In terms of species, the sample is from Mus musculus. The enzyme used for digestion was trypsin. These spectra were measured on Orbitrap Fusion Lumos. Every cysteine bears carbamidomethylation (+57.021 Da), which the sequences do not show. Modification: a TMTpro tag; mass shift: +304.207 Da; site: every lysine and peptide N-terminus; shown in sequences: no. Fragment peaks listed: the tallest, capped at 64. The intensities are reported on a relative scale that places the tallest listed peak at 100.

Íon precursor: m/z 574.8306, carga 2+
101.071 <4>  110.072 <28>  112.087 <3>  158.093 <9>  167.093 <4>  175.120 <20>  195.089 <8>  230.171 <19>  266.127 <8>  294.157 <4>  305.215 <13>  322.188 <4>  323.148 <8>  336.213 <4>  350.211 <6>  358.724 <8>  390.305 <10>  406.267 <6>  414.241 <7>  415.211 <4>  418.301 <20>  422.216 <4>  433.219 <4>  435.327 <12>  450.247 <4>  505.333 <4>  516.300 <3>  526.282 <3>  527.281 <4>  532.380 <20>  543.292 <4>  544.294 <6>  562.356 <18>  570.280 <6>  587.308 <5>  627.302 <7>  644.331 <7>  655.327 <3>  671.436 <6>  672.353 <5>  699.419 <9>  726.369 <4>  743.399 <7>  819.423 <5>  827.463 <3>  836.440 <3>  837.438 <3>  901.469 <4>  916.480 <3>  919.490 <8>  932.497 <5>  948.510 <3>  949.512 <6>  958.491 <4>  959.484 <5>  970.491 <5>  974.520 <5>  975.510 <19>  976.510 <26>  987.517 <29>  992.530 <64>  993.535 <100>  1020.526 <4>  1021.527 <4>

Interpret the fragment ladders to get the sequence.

For the precursor at m/z 574.8306 in charge state 2+, the neutral mass is 1147.647 Da.

From a start of water plus a proton (19.018), the y ions read from the C-terminal end:
y1 175.120: +156.102 = R
y2 322.188: +147.068 = F
y3 450.247: +128.059 = Q
y4 587.308: +137.061 = H
y5 644.331: +57.023 = G
y6 743.399: +99.068 = V
Difference between MH+ and the last y ion: 405.25 = T with the terminal +304.21

Take a proton (1.007) as the start and read the b series from the N-terminus:
b1 406.267: +405.260 = T with the terminal +304.21
b2 505.333: +99.066 = V
b3 562.356: +57.023 = G
b4 699.419: +137.063 = H
b5 827.463: +128.044 = Q
From the final b ion to the full peptide (MH+, water subtracted): 303.18 = a gap consistent with F + R

TVGHQFR, calculated mass 1147.642 Da, is the peptide that was matched.

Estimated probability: 0.99
Ions assigned: 110.072: Imm-H; 175.120: y1; 562.356: b3; 305.215: cleaved tag; 699.419: b4; 158.093: y1-NH3; 323.148: internal GHQ; 414.241: b5²⁺; 644.331: y5; 627.302: y5-NH3; 743.399: y6; 406.267: b1; 570.280: y4-NH3; 350.211: b4²⁺; 587.308: y4; 322.188: y2; 450.247: y3; 505.333: b2; 726.369: y6-NH3; 433.219: y3-NH3; 422.216: internal VGHQ; 101.071: Imm-Q; 294.157: y4²⁺; 112.087: Imm-R-NH3; 827.463: b5